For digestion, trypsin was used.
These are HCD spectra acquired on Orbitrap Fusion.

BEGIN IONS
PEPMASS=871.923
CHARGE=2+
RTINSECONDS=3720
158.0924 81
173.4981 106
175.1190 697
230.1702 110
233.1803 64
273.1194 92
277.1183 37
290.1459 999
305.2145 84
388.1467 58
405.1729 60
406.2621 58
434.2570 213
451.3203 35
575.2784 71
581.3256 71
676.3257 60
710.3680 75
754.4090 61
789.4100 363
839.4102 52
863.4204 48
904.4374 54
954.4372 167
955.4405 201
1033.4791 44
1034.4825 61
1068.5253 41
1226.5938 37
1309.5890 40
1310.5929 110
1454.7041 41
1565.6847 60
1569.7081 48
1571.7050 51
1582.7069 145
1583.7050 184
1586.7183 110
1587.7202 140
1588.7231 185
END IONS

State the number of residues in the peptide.
Residues: 12.

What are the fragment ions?
175.1190: y1
290.1459: y2
405.1729: y3
575.2784: y5
676.3257: y6
789.4100: y7
904.4374: y8
1033.4791: y9
1309.5890: y11
434.2570: b1
581.3256: b2
710.3680: b3
839.4102: b4
954.4372: b5
158.0924: y1-NH3
273.1194: y2-NH3
388.1467: y3-NH3
406.2621: a1
277.1183: int FE
305.2145: cleaved tag
955.4405: b5 M+1

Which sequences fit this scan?
(tmtpro)-EFEEDLTGIDDR
Chance of being right: 99%

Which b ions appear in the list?
b1, b2, b3, b4 and b5.